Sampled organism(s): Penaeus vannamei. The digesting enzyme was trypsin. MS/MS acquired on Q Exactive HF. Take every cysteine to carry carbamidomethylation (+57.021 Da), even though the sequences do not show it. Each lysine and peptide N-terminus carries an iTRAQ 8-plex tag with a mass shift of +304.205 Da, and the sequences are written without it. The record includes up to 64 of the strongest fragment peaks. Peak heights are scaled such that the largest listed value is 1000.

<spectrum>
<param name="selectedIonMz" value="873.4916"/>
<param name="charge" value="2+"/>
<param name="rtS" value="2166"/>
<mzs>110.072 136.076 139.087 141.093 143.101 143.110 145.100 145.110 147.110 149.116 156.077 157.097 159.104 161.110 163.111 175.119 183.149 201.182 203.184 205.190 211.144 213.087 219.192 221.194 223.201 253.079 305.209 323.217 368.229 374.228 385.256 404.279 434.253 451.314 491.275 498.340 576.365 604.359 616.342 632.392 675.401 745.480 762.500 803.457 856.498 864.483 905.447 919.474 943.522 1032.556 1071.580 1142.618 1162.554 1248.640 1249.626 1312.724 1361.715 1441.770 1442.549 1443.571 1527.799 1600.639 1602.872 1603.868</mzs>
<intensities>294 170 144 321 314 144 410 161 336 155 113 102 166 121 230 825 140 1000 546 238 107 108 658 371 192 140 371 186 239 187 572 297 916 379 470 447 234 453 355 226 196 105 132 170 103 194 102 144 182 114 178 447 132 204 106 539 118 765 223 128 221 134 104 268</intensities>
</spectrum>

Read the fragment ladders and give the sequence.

For the precursor at m/z 873.4916 in charge state 2+, the neutral mass is 1744.969 Da.

y ladder, starting at 19.018 for water plus a proton, read from the C-terminus:
y1 175.119: +156.101 = R
y3 385.256: +210.137 = a gap that fits L/I + P (order open)
y4 498.340: +113.084 = L/I
y? 856.498: +358.158 = an unassigned stretch
y? 943.522: +87.024 = S
y? 1071.580: +128.058 = Q
y? 1142.618: +71.038 = A
y? 1312.724: +170.106 = a gap that fits A + V, or G + L/I (order open)
Subtracting the last y ion from MH+: 433.25 = E with the terminal +304.21

b ions read from the N-terminal end; the starting point is a proton (1.007):
b1 434.253: +433.246 = E with the terminal +304.21
b2 491.275: +57.022 = G
b3 604.359: +113.084 = L/I
b4 675.401: +71.042 = A
b5 803.457: +128.056 = Q
b? 1248.640: +445.183 = an unassigned stretch
b? 1361.715: +113.075 = L/I
Remainder from the last b ion to MH+ minus water: 366.25 = an unassigned stretch

The steps fix EGLAQS{358.158}L{210.137}R, where a mass stands for residues that they leave open. Mass does not tell L from I, so L stands for either.

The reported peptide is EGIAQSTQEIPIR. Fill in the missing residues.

TQE weighs 358.149, for the gap of 358.158.
PI weighs 210.137, for the gap of 210.137.
The peptide's calculated mass is 1744.963 Da.

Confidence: near certain
Explained peaks:
ion	m/z
y1	175.119
int IP-CO	183.149
int IP	211.144
y3-NH3	368.229
y3	385.256
b1	434.253
b2	491.275
y4	498.340
a3	576.365
b3	604.359
b4	675.401
b5	803.457
y7	856.498
p-H2O++	864.483
y8	943.522
y9	1071.580
y10	1142.618
b9	1248.640
y12	1312.724
b10	1361.715